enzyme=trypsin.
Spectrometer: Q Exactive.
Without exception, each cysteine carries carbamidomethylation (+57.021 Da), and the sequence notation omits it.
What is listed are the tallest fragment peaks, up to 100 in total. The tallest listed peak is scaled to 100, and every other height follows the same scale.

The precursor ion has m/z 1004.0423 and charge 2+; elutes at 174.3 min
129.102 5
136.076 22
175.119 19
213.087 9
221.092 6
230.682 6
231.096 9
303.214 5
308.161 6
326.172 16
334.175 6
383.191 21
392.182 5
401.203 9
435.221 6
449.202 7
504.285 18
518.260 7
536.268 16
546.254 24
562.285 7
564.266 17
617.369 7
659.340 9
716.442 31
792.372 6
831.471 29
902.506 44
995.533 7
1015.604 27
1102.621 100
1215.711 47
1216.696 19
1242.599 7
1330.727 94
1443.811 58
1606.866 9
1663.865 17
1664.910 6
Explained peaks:
* 136.076 = Y immonium
* 175.119 = y1
* 213.087 = b2-H2O
* 221.092 = int(GY)
* 231.096 = b2
* 303.214 = y2
* 326.172 = b3-H2O
* 334.175 = int(LGY)
* 383.191 = b4-H2O
* 392.182 = int(YID)
* 401.203 = b4
* 435.221 = int(TLGY)
* 449.202 = int(GYID)
* 504.285 = y4
* 536.268 = a5
* 546.254 = b5-H2O
* 564.266 = b5
* 617.369 = y5
* 659.340 = b6-H2O
* 716.442 = y6
* 792.372 = b7
* 831.471 = y7
* 902.506 = y8
* 995.533 = precursor-NH3++
* 1015.604 = y9
* 1102.621 = y10
* 1215.711 = y11
* 1330.727 = y12
* 1443.811 = y13
* 1606.866 = y14
Possible identities:
  ETLGYIDISLADVISNKR (very high, 99%)
Chemical formula: C88H147N23O30; Calculated monoisotopic mass: 2006.0684 Da; Error: +0.8 ppm; Intensity explained: 89%; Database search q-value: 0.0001; Order taken from the database: E1-T2, L3-G4, S15-N16